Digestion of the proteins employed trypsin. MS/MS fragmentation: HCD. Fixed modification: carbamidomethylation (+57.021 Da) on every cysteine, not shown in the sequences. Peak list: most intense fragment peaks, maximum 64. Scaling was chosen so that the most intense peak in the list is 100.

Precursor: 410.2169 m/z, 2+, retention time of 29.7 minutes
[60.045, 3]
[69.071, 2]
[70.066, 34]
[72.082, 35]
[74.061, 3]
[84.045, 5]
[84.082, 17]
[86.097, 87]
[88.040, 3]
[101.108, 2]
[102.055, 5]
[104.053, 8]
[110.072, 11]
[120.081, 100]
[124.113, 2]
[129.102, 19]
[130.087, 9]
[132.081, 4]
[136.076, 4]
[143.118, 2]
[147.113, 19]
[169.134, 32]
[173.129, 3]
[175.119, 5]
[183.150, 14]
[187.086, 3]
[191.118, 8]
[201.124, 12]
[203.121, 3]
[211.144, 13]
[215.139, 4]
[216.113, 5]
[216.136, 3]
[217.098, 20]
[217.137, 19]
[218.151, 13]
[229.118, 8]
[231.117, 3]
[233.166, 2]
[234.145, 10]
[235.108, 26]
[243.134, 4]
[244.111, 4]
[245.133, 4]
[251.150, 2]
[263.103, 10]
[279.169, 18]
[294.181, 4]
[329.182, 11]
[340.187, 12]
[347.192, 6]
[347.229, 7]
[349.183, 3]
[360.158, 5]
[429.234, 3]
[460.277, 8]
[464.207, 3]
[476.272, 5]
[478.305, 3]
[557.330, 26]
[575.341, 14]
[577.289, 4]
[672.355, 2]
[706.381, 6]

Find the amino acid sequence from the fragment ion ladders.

The 2+ precursor ion, m/z 410.2169, has neutral mass 818.419 Da.

With water plus a proton (19.018) as the starting point, the y ladder from the C-terminus reads:
y1 147.113: +128.095 = K
y2 218.151: +71.038 = A
y3 347.192: +129.041 = E
y4 460.277: +113.085 = L/I
y5 557.330: +97.053 = P
y6 672.355: +115.025 = D
Last y ion to MH+: 147.07 = F

b-ion ladder, read starting at the N-terminus, from a single proton (1.007):
b2 263.103: +262.096 = possibly D + F, or M + M
b3 360.158: +97.055 = P

The peptide in the match is FDPLEAK, at 818.417 Da by calculation. The steps do not tell L from I, so the letters chosen there are not shown by the ladders.

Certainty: secure, 99%
Interpreted peaks:
| m/z | ion |
|---|---|
| 147.11 | y1 +K |
| 218.15 | y2 +A |
| 347.19 | y3 +E |
| 460.28 | y4 +L |
| 557.33 | y5 +P |
| 279.17 | y5 2+ |
| 672.36 | y6 +D |
| 263.10 | b2 +FD |
| 360.16 | b3 +P |
| 129.10 | y1-H2O |
| 130.09 | y1-NH3 |
| 201.12 | y2-NH3 |
| 329.18 | y3-H2O |
| 235.11 | a2 |
| 183.15 | PL-CO internal |
| 211.14 | PL internal |
| 215.14 | LE-CO internal |
| 243.13 | LE internal |
| 340.19 | PLE internal |
| 70.07 | imm(P) |
| 84.05 | imm(E-H2O) |
| 84.08 | imm(K-NH3) |
| 86.10 | imm(L/I) |
| 88.04 | imm(D) |
| 101.11 | imm(K) |
| 102.06 | imm(E) |
| 120.08 | imm(F) |